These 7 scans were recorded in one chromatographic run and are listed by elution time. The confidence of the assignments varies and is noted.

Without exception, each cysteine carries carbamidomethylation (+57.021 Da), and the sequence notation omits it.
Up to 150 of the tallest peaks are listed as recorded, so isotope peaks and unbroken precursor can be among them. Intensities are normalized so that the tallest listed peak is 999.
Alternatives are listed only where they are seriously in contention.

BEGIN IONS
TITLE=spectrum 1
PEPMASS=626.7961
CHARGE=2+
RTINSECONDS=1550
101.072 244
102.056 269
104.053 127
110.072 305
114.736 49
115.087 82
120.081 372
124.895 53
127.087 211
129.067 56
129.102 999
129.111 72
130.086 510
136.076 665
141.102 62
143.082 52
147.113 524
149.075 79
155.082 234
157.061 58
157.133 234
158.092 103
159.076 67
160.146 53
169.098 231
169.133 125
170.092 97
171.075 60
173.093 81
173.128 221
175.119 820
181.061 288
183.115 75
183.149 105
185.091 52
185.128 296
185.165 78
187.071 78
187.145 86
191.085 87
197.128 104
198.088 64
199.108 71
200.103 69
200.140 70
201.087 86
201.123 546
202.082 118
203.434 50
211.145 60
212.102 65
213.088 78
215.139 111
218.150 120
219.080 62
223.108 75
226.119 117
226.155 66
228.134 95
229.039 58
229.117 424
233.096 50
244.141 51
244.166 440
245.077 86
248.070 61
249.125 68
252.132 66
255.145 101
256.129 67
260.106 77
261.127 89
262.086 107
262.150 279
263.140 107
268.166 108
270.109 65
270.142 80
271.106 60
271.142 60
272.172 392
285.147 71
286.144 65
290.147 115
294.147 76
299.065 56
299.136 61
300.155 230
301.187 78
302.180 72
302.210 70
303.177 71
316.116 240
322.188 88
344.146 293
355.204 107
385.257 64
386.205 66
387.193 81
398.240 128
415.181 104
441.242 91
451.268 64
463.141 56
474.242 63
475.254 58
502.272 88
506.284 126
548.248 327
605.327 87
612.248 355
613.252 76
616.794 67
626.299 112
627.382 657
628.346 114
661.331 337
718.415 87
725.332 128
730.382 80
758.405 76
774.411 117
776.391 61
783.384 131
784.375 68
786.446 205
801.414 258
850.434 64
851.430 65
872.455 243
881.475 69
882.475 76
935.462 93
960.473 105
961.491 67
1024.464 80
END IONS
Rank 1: VEDALISCM(ox)AK (confidence 85%)
Fragment annotation: 102.06: imm. E, 104.05: imm. M, 129.10: y1-H2O, 130.09: y1-NH3, 147.11: y1, 200.14: y2-H2O, 201.12: a2, 218.15: y2, 229.12: b2, 301.19: y3-CH4SO, 344.15: b3, 415.18: b4, 548.25: y5-CH4SO, 612.25: y5, 613.25: y5 iso1, 661.33: y6-CH4SO, 725.33: y6, 1024.46: y9

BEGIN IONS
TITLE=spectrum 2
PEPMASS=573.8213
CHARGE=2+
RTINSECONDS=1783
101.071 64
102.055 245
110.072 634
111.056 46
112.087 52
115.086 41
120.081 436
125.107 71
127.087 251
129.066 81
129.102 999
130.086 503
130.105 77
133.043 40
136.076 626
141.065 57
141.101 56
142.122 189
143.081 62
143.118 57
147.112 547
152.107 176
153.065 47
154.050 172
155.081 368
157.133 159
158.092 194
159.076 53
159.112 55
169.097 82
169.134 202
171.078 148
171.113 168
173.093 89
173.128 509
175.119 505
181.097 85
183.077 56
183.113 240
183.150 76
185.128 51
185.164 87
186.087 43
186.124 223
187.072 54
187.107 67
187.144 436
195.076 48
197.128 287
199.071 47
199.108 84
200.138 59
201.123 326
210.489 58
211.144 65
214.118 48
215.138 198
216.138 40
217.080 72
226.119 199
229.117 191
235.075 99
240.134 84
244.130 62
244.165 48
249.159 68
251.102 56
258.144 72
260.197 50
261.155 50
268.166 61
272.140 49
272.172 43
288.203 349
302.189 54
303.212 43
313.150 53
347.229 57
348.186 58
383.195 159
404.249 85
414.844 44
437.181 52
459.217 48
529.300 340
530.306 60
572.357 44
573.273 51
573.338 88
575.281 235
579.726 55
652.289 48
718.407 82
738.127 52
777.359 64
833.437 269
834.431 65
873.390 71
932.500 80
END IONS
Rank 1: LTVDTNVGTVK (confidence 85%)
Fragment annotation: 129.10: y1-H2O, 130.09: y1-NH3, 130.11: y1-H2O iso1, 147.11: y1, 187.14: a2, 197.13: b2-H2O, 215.14: b2, 347.23: y3, 404.25: y4, 718.41: y7, 833.44: y8, 932.50: y9

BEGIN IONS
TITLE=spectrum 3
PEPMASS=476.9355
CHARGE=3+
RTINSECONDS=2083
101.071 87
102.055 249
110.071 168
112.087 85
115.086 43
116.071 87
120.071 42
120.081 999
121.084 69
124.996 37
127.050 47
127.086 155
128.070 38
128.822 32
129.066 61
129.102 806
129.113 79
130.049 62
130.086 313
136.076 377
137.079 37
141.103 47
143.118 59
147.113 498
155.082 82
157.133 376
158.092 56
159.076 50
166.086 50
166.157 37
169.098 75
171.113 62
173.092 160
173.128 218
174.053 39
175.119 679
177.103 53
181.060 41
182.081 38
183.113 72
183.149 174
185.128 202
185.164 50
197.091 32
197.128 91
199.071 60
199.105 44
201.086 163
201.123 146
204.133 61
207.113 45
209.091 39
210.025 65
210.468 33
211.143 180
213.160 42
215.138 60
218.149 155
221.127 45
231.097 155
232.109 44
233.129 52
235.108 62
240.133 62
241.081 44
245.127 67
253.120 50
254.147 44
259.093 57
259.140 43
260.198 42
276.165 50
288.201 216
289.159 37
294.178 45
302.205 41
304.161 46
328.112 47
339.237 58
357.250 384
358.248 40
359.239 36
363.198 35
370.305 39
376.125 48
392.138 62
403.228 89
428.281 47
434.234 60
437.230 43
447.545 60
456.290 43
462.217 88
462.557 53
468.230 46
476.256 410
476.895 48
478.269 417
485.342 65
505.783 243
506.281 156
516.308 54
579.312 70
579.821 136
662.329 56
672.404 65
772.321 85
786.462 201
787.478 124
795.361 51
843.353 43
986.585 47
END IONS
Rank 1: LAEESLSDVKPIK (confidence 95%)
Fragment annotation: 102.06: imm. E, 129.10: y1-H2O, 130.09: y1-NH3, 147.11: y1, 157.13: a2, 185.13: b2, 260.20: y2, 339.24: y3-H2O, 357.25: y3, 485.34: y4, 786.46: y7, 986.59: y9

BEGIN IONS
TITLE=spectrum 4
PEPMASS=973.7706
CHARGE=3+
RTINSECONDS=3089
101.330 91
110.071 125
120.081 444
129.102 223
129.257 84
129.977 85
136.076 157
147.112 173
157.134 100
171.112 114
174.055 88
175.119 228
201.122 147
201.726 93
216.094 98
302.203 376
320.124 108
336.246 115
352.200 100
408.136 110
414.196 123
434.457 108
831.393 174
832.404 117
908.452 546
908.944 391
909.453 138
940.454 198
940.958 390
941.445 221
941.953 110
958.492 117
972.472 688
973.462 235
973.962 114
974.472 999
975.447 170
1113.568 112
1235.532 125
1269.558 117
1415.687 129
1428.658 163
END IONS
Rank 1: no confident match

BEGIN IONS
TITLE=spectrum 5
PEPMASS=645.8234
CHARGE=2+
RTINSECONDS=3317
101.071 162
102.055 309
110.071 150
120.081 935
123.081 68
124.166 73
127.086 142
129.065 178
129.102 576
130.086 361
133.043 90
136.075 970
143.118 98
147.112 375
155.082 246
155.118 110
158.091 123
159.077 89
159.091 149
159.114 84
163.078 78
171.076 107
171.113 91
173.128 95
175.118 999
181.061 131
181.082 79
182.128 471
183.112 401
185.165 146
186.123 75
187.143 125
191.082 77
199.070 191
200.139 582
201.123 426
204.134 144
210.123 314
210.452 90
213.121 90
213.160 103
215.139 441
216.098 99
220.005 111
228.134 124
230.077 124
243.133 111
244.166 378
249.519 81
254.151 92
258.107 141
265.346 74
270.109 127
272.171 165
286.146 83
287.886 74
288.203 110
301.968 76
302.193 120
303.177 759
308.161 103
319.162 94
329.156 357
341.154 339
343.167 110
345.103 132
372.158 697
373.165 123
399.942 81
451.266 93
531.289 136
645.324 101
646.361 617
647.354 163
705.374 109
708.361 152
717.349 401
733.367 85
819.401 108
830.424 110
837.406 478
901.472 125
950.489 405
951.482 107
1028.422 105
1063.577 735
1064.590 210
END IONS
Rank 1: ELM(ox)ALADLDQR (confidence 90%)
Fragment annotation: 101.07: imm. Q, 102.06: a1, 158.09: y1-NH3, 175.12: y1, 215.14: a2, 243.13: b2, 303.18: y2, 372.16: b3-H2O, 373.17: b3-H2O iso1, 531.29: y4, 717.35: y6, 901.47: y8
Likely also present: QVLLEQEYIR, charge 2, m/z 645.86; its peaks: 228.13: b2, 288.20: y2, 451.27: y3, 708.36: y5, 837.41: y6, 950.49: y7, 1063.58: y8

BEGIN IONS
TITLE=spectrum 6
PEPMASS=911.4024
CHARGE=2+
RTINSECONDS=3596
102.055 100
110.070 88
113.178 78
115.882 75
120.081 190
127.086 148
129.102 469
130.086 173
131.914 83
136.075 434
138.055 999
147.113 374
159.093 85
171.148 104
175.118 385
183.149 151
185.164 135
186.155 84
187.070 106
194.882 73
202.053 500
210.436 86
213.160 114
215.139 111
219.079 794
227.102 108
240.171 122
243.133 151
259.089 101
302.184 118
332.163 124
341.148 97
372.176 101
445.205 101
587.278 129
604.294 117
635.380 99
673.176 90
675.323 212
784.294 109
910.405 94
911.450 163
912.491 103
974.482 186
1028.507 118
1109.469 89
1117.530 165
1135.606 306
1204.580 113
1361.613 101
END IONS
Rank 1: AM(ox)LEEDAEELAQEEAK (confidence 90%)
Fragment annotation: 102.06: imm. E, 129.10: y1-H2O, 130.09: y1-NH3, 147.11: y1, 219.08: b2, 332.16: b3, 372.18: int. LEE, 604.29: y5, 675.32: y6, 1117.53: y10, 1361.61: y12

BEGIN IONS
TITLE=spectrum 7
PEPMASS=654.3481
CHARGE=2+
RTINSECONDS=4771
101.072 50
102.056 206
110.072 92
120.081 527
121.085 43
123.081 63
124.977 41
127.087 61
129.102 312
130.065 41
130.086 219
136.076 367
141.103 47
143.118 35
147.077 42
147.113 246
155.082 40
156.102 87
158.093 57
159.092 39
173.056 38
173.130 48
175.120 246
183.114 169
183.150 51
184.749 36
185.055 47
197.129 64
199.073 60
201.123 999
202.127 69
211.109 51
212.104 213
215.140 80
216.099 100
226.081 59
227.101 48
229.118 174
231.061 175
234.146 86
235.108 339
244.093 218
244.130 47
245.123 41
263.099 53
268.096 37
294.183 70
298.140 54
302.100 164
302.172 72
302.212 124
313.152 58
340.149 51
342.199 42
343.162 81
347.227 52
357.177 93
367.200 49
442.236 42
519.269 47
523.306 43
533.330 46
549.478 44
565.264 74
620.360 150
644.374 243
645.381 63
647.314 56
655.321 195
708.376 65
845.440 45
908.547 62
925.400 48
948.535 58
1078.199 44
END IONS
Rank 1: DFPNTLSSVLSK (confidence 85%)
Fragment annotation: 120.08: imm. F, 121.09: imm. F iso1, 129.10: y1-H2O, 130.09: y1-NH3, 147.11: y1, 234.15: y2, 235.11: a2, 263.10: b2, 302.17: y6-NH3 2+, 313.15: int. PNT, 347.23: y3, 523.31: y10 2+, 533.33: y5, 620.36: y6, 948.54: y9

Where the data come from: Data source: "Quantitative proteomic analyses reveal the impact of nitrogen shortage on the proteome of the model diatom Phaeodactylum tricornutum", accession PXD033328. Sampled organism(s): Phaeodactylum tricornutum. Proteins were subjected to digestion with trypsin. Acquisition: HCD on Q Exactive HF.